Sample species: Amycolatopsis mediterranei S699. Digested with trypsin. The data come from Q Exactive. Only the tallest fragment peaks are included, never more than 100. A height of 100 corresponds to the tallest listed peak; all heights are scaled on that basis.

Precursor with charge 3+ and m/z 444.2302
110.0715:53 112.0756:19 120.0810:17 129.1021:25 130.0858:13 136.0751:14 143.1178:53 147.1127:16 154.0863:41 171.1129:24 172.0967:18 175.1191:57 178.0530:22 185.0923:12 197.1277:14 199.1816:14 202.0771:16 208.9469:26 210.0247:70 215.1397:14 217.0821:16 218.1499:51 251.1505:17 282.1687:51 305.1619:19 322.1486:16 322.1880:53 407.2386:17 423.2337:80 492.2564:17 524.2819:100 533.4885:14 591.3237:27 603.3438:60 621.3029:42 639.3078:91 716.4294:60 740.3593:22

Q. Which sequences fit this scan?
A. SPHIGVTDTTFR
Confidence in the match: 0.99

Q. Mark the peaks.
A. [(110.0715, "Imm-H"), (120.0810, "Imm-F"), (143.1178, "internal IG-CO"), (171.1129, "internal IG"), (175.1191, "y(1)"), (185.0923, "b(2)"), (217.0821, "internal TD"), (251.1505, "internal HI"), (305.1619, "y(2)-NH3"), (322.1486, "b(3)"), (322.1880, "y(2)"), (407.2386, "internal HIGV"), (423.2337, "y(3)"), (492.2564, "b(5)"), (524.2819, "y(4)"), (591.3237, "b(6)"), (621.3029, "y(5)-H2O"), (639.3078, "y(5)"), (740.3593, "y(6)")]

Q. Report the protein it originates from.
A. Pyruvate carboxylase (RAM_08940, A0A9R0NT92), residues 522 to 533.

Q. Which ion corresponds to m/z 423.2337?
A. The ion observed at m/z 423.2337 is y(3). It represents the last 3 residues (TFR), charge 1+.